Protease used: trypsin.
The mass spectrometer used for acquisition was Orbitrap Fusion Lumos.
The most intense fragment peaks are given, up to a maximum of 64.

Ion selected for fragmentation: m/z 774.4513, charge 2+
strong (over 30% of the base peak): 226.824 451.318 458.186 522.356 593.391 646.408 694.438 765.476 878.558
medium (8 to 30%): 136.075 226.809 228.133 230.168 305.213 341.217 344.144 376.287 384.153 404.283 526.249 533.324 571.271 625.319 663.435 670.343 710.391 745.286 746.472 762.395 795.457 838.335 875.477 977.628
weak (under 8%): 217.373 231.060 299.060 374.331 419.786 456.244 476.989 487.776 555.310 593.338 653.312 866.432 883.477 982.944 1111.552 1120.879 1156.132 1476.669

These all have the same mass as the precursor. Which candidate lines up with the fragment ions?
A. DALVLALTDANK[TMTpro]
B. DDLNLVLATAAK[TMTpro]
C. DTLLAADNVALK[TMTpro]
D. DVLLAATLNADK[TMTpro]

Best fit: B
Matched b and y ion counts: 1 for A, 12 for B, 1 for C and 1 for D.

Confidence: 99%
Ion assignments: 522.356 is y2 | 451.318 is y1 | 878.558 is y6 | 765.476 is y5 | 458.186 is b4 | 593.391 is y3 | 694.438 is y4 | 571.271 is b5 | 344.144 is b3 | 228.133 is LN internal | 305.213 is tag ion | 977.628 is y7 | 670.343 is b6 | 341.217 is LNL internal | 456.244 is DLNL internal | 231.060 is b2 | 653.312 is b6-NH3